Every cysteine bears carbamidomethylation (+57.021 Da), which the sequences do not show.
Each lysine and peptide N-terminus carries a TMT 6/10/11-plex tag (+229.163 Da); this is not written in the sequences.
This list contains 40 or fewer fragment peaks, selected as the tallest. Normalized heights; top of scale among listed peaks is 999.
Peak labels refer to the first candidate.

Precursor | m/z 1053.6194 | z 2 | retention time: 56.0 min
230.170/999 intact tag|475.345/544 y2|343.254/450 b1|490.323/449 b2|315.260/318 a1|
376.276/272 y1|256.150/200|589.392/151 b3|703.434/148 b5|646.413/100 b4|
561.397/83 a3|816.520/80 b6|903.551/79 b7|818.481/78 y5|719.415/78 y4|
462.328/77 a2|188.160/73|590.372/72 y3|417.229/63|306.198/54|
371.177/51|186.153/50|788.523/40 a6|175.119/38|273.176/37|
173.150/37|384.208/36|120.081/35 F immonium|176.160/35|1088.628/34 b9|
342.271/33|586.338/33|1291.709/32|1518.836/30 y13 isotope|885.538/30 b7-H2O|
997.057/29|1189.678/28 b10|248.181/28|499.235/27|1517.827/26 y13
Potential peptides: {"IFVGGLSANTVVEDVK": "99%"}
Mass error: +5.0 ppm | Bond coverage: 14 of 15 | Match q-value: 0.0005 | Precursor neutral mass: 2105.224 Da

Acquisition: Taxonomy: Mus musculus. Proteolysis: trypsin. Setup: Q Exactive, HCD.